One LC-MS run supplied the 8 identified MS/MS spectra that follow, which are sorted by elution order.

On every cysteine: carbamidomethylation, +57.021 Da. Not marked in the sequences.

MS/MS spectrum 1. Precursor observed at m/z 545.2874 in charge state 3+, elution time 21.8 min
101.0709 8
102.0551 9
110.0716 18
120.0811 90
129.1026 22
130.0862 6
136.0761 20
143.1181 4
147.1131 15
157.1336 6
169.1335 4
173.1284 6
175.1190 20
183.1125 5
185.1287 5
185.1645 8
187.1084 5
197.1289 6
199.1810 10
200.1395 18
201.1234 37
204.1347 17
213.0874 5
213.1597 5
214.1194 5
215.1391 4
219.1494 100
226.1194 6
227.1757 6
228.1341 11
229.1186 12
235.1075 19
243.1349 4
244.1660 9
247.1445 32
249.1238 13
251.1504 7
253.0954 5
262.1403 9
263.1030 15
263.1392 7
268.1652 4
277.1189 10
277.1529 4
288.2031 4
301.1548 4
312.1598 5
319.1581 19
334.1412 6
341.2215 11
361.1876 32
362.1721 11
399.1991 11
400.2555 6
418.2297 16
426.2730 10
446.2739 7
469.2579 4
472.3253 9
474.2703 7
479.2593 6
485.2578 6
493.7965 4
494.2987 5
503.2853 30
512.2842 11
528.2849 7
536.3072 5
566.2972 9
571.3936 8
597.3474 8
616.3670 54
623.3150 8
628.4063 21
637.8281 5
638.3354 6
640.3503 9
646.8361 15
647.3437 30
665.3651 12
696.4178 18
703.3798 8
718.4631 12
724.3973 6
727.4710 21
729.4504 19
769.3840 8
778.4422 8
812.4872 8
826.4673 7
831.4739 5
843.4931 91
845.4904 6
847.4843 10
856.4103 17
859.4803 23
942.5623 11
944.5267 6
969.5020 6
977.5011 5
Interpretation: DLIHSVLSEQLHDK (secure, 99%)
Mods: none
Calculated monoisotopic mass: 1632.8471 Da
Measured neutral mass: 1632.840 Da
Explained peaks: 147.1131: y1, 262.1403: y2, 399.1991: y3, 512.2842: y4, 640.3503: y5, 769.3840: y6, 856.4103: y7, 969.5020: y8, 485.2578: y8^2+, 646.8361: y11^2+, 703.3798: y12^2+, 229.1186: b2, 479.2593: b4, 566.2972: b5, 665.3651: b6, 778.4422: b7, 129.1026: y1-H2O, 130.0862: y1-NH3, 623.3150: y5-NH3, 312.1598: y5-NH3^2+, 637.8281: y11-H2O^2+, 647.3437: b6-H2O, 201.1234: a2, 101.0709: imm. Q, 102.0551: imm. E, 110.0716: imm. H, 638.3354: y11-H2O^2+ isotope

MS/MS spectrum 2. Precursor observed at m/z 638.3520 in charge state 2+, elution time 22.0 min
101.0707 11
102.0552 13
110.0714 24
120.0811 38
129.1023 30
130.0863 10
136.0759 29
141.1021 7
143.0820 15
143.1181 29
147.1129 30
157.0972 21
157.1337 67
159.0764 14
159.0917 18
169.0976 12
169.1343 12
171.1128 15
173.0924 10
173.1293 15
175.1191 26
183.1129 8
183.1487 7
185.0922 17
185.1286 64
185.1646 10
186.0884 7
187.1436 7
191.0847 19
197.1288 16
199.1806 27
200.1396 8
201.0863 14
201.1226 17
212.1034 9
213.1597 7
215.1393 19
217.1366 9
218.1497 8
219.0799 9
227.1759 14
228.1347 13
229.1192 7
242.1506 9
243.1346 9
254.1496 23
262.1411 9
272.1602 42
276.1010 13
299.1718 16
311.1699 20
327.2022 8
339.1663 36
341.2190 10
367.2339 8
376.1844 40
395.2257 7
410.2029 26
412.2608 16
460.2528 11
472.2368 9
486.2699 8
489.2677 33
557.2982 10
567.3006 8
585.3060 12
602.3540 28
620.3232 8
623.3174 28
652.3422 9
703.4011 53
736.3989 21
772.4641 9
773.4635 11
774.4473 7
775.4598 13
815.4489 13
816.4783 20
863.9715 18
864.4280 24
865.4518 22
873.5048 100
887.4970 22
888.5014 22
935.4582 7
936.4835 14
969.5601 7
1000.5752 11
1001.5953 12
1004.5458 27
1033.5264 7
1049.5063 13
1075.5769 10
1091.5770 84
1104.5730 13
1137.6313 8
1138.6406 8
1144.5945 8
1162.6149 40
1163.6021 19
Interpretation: IASMGLTLLNDK (secure, 99%)
Mods: none
Calculated monoisotopic mass: 1274.6904 Da
Measured neutral mass: 1274.689 Da
Explained peaks: 147.1129: y1, 262.1411: y2, 376.1844: y3, 489.2677: y4, 602.3540: y5, 703.4011: y6, 816.4783: y7, 873.5048: y8, 1004.5458: y9, 1091.5770: y10, 1162.6149: y11, 185.1286: b2, 272.1602: b3, 129.1023: y1-H2O, 130.0863: y1-NH3, 472.2368: y4-NH3, 1144.5945: y11-H2O, 254.1496: b3-H2O, 157.1337: a2, 276.1010: internal-SMG, 341.2190: internal-LLN

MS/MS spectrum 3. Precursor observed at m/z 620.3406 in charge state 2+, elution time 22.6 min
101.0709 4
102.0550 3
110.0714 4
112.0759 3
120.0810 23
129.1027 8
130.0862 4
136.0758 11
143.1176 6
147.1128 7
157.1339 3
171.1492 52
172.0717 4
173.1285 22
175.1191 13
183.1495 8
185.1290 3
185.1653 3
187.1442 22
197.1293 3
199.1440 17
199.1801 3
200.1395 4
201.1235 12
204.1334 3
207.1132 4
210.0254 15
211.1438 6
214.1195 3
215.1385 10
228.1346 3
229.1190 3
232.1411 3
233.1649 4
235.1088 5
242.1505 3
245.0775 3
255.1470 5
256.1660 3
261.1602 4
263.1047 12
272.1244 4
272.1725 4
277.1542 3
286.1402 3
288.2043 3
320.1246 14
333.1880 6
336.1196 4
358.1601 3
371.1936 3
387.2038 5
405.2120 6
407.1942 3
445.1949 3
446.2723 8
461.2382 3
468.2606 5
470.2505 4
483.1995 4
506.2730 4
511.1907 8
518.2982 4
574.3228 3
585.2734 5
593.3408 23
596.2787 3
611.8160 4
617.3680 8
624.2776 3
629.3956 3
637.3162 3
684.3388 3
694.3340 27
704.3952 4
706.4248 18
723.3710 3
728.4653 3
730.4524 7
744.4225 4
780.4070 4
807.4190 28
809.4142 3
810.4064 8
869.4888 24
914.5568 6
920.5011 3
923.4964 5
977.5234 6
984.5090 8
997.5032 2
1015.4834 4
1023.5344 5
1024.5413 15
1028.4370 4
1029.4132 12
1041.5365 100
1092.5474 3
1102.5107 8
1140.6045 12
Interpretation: VVGDYLFLTGR (secure, 99%)
Mods: none
Calculated monoisotopic mass: 1238.6659 Da
Measured neutral mass: 1238.667 Da
Explained peaks: 175.1191: y1, 232.1411: y2, 333.1880: y3, 446.2723: y4, 593.3408: y5, 706.4248: y6, 869.4888: y7, 984.5090: y8, 1041.5365: y9, 1140.6045: y10, 199.1440: b2, 256.1660: b3, 371.1936: b4, 1023.5344: y9-H2O, 171.1492: a2, 187.1442: internal-LT-CO, 197.1293: internal-LT-H2O, 215.1385: internal-LT, 233.1649: internal-LF-CO, 261.1602: internal-LF, 272.1244: internal-VGD, 277.1542: internal-YL, 336.1196: internal-GDY, 120.0810: imm. F, 136.0758: imm. Y

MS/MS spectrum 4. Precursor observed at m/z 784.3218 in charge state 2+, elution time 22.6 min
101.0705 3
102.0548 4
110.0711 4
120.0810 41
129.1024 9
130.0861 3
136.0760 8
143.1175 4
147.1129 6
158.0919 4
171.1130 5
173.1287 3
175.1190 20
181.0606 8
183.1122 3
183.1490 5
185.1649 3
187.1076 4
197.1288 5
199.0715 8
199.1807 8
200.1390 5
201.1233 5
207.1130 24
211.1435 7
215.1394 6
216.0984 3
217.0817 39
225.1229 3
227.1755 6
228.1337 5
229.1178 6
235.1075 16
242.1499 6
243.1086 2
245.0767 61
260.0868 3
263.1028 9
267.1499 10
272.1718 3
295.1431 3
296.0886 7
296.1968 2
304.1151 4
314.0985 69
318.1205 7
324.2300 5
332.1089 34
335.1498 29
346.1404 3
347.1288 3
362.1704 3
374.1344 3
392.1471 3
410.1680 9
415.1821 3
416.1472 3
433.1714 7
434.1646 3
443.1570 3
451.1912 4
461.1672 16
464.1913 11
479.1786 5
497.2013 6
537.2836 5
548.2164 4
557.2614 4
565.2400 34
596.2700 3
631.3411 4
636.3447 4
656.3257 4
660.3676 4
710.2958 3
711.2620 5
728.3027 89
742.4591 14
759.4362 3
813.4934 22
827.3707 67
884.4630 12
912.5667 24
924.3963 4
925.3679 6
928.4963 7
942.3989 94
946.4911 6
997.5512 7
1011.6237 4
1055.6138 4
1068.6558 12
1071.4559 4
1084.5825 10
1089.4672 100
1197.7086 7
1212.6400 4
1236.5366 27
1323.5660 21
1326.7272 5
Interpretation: DESFFDVYTECR (secure, 99%)
Mods: only the fixed ones
Calculated monoisotopic mass: 1566.6297 Da
Measured neutral mass: 1566.629 Da
Explained peaks: 175.1190: y1, 335.1498: y2, 464.1913: y3, 565.2400: y4, 728.3027: y5, 827.3707: y6, 942.3989: y7, 1089.4672: y8, 1236.5366: y9, 1323.5660: y10, 245.0767: b2, 332.1089: b3, 479.1786: b4, 158.0919: y1-NH3, 318.1205: y2-NH3, 548.2164: y4-NH3, 710.2958: y5-H2O, 924.3963: y7-H2O, 925.3679: y7-NH3, 1071.4559: y8-H2O, 314.0985: b3-H2O, 461.1672: b4-H2O, 217.0817: a2, 304.1151: a3, 207.1130: internal-SF-CO, 235.1075: internal-SF, 263.1028: internal-FD, 267.1499: internal-FF-CO, 295.1431: internal-FF, 362.1704: internal-FDV, 410.1680: internal-FFD, 497.2013: internal-SFFD, 102.0548: imm. E, 120.0810: imm. F, 136.0760: imm. Y

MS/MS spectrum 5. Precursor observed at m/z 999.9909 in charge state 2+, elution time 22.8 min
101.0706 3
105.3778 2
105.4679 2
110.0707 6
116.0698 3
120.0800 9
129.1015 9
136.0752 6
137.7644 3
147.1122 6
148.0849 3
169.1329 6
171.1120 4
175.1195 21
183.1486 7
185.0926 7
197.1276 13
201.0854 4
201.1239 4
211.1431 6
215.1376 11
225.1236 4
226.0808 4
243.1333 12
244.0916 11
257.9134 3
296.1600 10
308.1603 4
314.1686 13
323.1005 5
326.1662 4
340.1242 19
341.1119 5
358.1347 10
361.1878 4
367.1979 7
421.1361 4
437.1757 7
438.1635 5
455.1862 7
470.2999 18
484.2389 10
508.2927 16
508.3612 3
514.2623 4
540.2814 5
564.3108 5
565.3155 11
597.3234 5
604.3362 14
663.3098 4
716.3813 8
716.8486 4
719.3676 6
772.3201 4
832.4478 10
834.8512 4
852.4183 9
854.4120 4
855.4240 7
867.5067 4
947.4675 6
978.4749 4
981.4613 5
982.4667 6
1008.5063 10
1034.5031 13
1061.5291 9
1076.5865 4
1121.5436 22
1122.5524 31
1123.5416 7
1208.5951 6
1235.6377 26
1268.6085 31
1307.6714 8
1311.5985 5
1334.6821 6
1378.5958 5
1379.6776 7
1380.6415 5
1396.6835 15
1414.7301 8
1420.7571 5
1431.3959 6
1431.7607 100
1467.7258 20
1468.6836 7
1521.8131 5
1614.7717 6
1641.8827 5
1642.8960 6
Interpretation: ELAAFAQFSSDLDEATKR (secure, 99%)
Mods: none
Calculated monoisotopic mass: 1997.9694 Da
Measured neutral mass: 1997.967 Da
Explained peaks: 175.1195: y1, 604.3362: y5, 719.3676: y6, 832.4478: y7, 947.4675: y8, 1034.5031: y9, 1121.5436: y10, 1268.6085: y11, 1396.6835: y12, 1467.7258: y13, 1614.7717: y14, 243.1333: b2, 314.1686: b3, 225.1236: b2-H2O, 296.1600: b3-H2O, 367.1979: b4-H2O, 514.2623: b5-H2O, 1378.5958: b13-NH3, 215.1376: a2, 361.1878: internal-AAFA, 101.0706: imm. Q, 120.0800: imm. F

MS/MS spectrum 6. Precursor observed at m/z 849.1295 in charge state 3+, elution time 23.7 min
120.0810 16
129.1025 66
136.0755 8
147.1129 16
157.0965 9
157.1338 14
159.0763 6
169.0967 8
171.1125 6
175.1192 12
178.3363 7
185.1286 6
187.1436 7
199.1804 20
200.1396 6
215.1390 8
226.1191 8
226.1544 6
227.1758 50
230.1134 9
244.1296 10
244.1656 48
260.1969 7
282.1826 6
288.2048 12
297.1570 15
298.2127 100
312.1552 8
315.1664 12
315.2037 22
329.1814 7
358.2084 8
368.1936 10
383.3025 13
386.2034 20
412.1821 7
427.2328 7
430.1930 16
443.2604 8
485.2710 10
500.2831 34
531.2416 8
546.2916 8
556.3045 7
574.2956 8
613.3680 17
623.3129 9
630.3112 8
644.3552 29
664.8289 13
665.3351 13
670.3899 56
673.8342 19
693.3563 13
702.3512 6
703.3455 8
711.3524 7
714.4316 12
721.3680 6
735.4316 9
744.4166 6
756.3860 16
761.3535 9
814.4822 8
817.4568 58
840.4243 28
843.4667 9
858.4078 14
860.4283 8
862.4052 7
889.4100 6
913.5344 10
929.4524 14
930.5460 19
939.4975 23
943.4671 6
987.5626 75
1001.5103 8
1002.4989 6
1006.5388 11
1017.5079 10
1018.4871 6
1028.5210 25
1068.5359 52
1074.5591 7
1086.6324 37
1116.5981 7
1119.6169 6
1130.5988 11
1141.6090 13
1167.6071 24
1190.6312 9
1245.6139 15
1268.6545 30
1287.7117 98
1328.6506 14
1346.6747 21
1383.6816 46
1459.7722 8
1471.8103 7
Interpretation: GVSAAVAM(ox)ADKLDTIVGIFGIGQAPK (secure, 99%)
Mods: oxidation on M8
Calculated monoisotopic mass: 2544.3622 Da
Measured neutral mass: 2544.367 Da
Explained peaks: 147.1129: y1, 244.1656: y2, 315.2037: y3, 443.2604: y4, 500.2831: y5, 613.3680: y6, 670.3899: y7, 817.4568: y8, 930.5460: y9, 987.5626: y10, 1086.6324: y11, 157.0965: b2, 244.1296: b3, 315.1664: b4, 386.2034: b5, 485.2710: b6, 556.3045: b7, 703.3455: b8, 889.4100: b10, 1017.5079: b11, 1130.5988: b12, 1245.6139: b13, 623.3129: b13^2+, 1346.6747: b14, 673.8342: b14^2+, 226.1544: y2-H2O, 226.1191: b3-H2O, 297.1570: b4-H2O, 368.1936: b5-H2O, 1328.6506: b14-H2O, 664.8289: b14-H2O^2+, 721.3680: b15-H2O^2+, 129.1025: a2, 358.2084: a5, 159.0763: internal-SA, 169.0967: internal-AP, 171.1125: internal-AV, 187.1436: internal-TI-CO, 215.1390: internal-TI, 230.1134: internal-SAA, 329.1814: internal-VSAA, 120.0810: imm. F, 665.3351: b14-H2O^2+ isotope

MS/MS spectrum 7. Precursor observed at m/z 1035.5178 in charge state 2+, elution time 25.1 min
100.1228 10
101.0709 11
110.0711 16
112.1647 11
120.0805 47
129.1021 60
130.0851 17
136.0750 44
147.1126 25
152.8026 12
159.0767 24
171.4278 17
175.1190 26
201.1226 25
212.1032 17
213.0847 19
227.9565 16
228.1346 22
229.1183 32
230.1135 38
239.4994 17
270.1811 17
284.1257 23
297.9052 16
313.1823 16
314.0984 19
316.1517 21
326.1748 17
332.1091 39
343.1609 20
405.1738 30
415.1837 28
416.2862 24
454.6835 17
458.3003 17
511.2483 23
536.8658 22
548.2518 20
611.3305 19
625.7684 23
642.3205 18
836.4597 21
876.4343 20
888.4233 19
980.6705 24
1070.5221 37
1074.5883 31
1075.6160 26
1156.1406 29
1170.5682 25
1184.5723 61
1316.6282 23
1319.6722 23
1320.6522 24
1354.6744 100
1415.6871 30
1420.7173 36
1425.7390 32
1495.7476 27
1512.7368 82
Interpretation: ESDLLSAGINFSQELYQR (probable, 90%)
Mods: none
Calculated monoisotopic mass: 2069.0065 Da
Measured neutral mass: 2069.021 Da
Explained peaks: 175.1190: y1, 1070.5221: y8, 1184.5723: y9, 1354.6744: y11, 1512.7368: y13, 332.1091: b3, 314.0984: b3-H2O, 316.1517: internal-SDL, 101.0709: imm. Q, 120.0805: imm. F, 136.0750: imm. Y

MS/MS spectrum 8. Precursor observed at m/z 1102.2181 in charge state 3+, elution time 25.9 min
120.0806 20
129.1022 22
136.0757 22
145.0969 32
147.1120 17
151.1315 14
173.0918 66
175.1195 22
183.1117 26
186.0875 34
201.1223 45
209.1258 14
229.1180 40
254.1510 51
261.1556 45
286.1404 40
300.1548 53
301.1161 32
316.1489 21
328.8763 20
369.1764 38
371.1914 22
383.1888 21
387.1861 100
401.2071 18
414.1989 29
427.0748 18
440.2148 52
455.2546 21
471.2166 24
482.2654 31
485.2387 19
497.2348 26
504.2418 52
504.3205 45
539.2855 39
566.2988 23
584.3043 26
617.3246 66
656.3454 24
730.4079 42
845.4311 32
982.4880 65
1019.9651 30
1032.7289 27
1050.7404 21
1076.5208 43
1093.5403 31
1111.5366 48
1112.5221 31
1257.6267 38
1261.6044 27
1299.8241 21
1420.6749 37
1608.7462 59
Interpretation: ATVDLGLNADIALGDGTVSTYFQHDILNENK (probable, 90%)
Mods: none
Calculated monoisotopic mass: 3303.6259 Da
Measured neutral mass: 3303.632 Da
Explained peaks: 147.1120: y1, 261.1556: y2, 504.2418: y4, 617.3246: y5, 730.4079: y6, 845.4311: y7, 982.4880: y8, 1257.6267: y10, 1420.6749: y11, 1608.7462: y13, 1111.5366: y20^2+, 173.0918: b2, 387.1861: b4, 129.1022: y1-H2O, 1093.5403: y9-NH3, 254.1510: b3-H2O, 369.1764: b4-H2O, 482.2654: b5-H2O, 539.2855: b6-H2O, 145.0969: a2, 183.1117: internal-TV-H2O, 186.0875: internal-NA, 201.1223: internal-TV, 229.1180: internal-DL, 286.1404: internal-DLG, 300.1548: internal-ADI, 301.1161: internal-NAD, 316.1489: internal-TVD, 371.1914: internal-ADIA, 414.1989: internal-LNAD, 471.2166: internal-LNEN, 120.0806: imm. F, 136.0757: imm. Y

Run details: The sample was taken from Vibrio cholerae O1 biovar El Tor str. N16961. Membrane fractions of Vibrio cholerae wild type, a glpG deletion mutant and an rssP insertion mutant were compared by label-free proteomics. The aim was to find proteins that need the rhomboid proteases GlpG or RssP for membrane localization. Sample details: strain: N16961; material: membrane fraction; fraction: gel band 10. Digestion was done with trypsin. Measured on Orbitrap Fusion Lumos.